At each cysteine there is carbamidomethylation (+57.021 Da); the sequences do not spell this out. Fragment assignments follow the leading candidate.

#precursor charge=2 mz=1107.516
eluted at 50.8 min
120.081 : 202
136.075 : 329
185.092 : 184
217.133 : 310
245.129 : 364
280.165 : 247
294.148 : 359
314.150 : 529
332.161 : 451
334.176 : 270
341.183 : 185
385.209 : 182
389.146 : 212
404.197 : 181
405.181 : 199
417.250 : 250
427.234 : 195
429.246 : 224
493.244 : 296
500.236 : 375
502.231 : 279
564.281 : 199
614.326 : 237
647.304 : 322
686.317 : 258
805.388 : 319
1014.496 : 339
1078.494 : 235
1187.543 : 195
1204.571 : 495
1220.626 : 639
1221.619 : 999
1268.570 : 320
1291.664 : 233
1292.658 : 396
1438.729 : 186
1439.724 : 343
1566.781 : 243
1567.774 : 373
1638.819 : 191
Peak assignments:
- 294.148: y2
- 493.244: y4
- 564.281: y5
- 1078.494: y10
- 1268.570: y11
- 245.129: b2
- 332.161: b3
- 647.304: b6
- 404.197: y3-H2O
- 405.181: y3-NH3
- 429.246: y4-CH4SO
- 614.326: y6-CH4SO
- 1014.496: y10-CH4SO
- 1204.571: y11-CH4SO
- 314.150: b3-H2O
- 427.234: b4-H2O
- 217.133: a2
- 385.209: int PSIS
- 389.146: int SDW
- 500.236: int PSISD
- 502.231: int ISDW
- 686.317: int PSISDW
- 120.081: imm(F)
Plausible peptides:
1) FPSISDWIW[Trp->Kynurenin]SNQANAAQM[Oxidation]K (confidence 0.40)

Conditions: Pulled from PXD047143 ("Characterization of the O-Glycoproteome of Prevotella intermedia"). The sample comes from Prevotella intermedia ATCC 25611 = DSM 20706. Sample conditions: strain: ATCC 25611. Protein cleavage by trypsin. Mass spectrometer used: Orbitrap Fusion Lumos.